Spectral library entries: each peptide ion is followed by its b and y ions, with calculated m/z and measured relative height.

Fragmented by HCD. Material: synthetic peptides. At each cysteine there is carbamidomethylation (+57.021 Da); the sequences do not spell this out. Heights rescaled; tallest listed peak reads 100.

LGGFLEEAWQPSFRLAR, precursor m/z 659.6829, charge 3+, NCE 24
171.113	11	b2
175.119	1	y1
228.134	14	b3
375.203	22	b4
423.751	15	y7²⁺
487.780	11	y8²⁺
488.287	16	b5
580.820	26	y9²⁺
616.338	32	y10²⁺
617.329	12	b6
680.860	55	y11²⁺
745.381	100	y12²⁺
746.372	37	b7
801.923	85	y13²⁺
817.409	3	b8
875.457	10	y14²⁺
903.968	30	y15²⁺
932.479	53	y16²⁺
1003.488	1	b9
1131.547	2	b10

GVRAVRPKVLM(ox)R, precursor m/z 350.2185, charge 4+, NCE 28
157.097	2	b2
175.119	12	y1
218.123	6	y3²⁺
267.657	2	y4²⁺
288.856	2	b8³⁺
320.206	17	b6²⁺
321.879	21	b9³⁺
322.154	20	y2
331.705	2	y5²⁺
359.573	6	b10³⁺
362.559	1	y9³⁺
368.732	4	b7²⁺
380.231	4	y6²⁺
384.235	2	b4
414.592	6	y10³⁺
432.780	100	b8²⁺
435.238	20	y3
482.314	14	b9²⁺
483.304	3	b5
534.307	2	y4

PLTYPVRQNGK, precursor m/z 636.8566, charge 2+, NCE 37
147.113	7	y1
204.134	2	y2
211.144	43	b2
312.192	37	b3
318.177	3	y3
399.733	12	y7²⁺
446.236	3	y4
475.255	2	b4
481.264	6	y8²⁺
531.788	2	y9²⁺
588.330	3	y10²⁺
602.337	6	y5
671.376	4	b6
701.405	4	y6
798.458	100	y7
961.521	36	y8
1062.569	70	y9
1175.653	18	y10

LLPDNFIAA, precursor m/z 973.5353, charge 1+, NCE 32
227.175	26	b2
274.176	9	y3
421.245	4	y4
439.255	9	b4
553.298	9	b5
700.366	100	b6
747.367	57	y7
813.451	9	b7
860.451	4	y8

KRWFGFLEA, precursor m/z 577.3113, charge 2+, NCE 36
219.098	9	y2
285.203	11	b2
332.182	4	y3
338.190	5	b5²⁺
411.724	24	b6²⁺
468.266	9	b7²⁺
471.283	3	b3
532.787	5	b8²⁺
618.351	13	b4
675.373	30	b5
822.441	100	b6
935.525	37	b7
1025.520	2	y8
1064.568	6	b8

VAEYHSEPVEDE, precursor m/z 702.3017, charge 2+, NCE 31
148.060	58	y1
171.113	29	b2
263.087	100	y2
300.155	9	b3
392.130	10	y3
408.680	4	b7²⁺
457.206	32	b8²⁺
506.740	4	b9²⁺
571.262	4	b10²⁺
588.251	31	y5
600.278	30	b5
687.310	23	b6
816.352	92	b7
913.405	21	b8
1012.473	55	b9
1104.448	5	y9
1141.516	43	b10
1233.491	7	y10
1256.543	20	b11
1304.528	5	y11

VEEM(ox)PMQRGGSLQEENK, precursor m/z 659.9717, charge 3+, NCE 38
147.113	39	y1
229.118	79	b2
261.156	57	y2
358.161	29	b3
390.198	12	y3
519.241	22	y4
559.283	3	y10²⁺
623.313	9	y11²⁺
647.299	9	y5
688.833	12	y12²⁺
737.359	100	y13²⁺
760.384	4	y6
810.877	9	y14²⁺
875.398	11	y15²⁺
939.920	9	y16²⁺
961.458	9	y9
1117.560	3	y10
1473.711	5	y13

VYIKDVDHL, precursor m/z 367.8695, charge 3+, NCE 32
132.102	13	y1
263.139	6	b2
269.161	96	y2
363.693	29	y6²⁺
384.188	35	y3
420.235	9	y7²⁺
483.256	28	y4
501.766	4	y8²⁺
598.283	81	y5
726.378	100	y6
839.462	13	y7

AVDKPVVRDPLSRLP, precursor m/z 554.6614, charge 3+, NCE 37
116.071	5	y1
171.113	8	b2
229.155	1	y2
286.140	3	b3
472.288	2	y4
477.280	1	y8²⁺
490.780	2	b9²⁺
526.814	3	y9²⁺
576.348	8	y10²⁺
585.372	2	y5
624.875	100	y11²⁺
682.425	33	y6
688.922	35	y12²⁺
746.436	42	y13²⁺
795.970	2	y14²⁺
797.452	3	y7

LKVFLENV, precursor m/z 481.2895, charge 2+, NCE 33
118.086	100	y1
232.129	93	y2
242.186	79	b2
341.255	60	b3
361.172	9	y3
365.729	5	b6²⁺
474.256	7	y4
488.323	76	b4
601.407	48	b5
730.450	37	b6
844.493	34	b7
848.488	18	y7

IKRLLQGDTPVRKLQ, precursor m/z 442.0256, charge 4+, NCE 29
147.076	8	y1
260.160	2	y2
312.731	8	b5²⁺
370.742	20	y6²⁺
376.761	4	b6²⁺
398.287	4	b3
421.266	47	y7²⁺
459.949	16	b12³⁺
462.785	27	b8²⁺
478.780	2	y8²⁺
502.647	14	b13³⁺
507.291	29	y9²⁺
508.639	24	y13³⁺
511.371	14	b4
513.309	22	b9²⁺
540.342	14	b14³⁺
544.357	4	y4
551.337	100	y14³⁺
571.320	12	y10²⁺
624.456	6	b5
689.420	4	b12²⁺
740.478	18	y6
753.467	6	b13²⁺
841.525	2	y7

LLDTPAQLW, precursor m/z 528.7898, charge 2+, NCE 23
205.097	100	y1
227.175	14	b2
318.181	46	y2
342.202	6	b3
443.250	14	b4
611.340	8	b6
614.330	25	y5
739.398	36	b7
830.404	7	y7
852.483	58	b8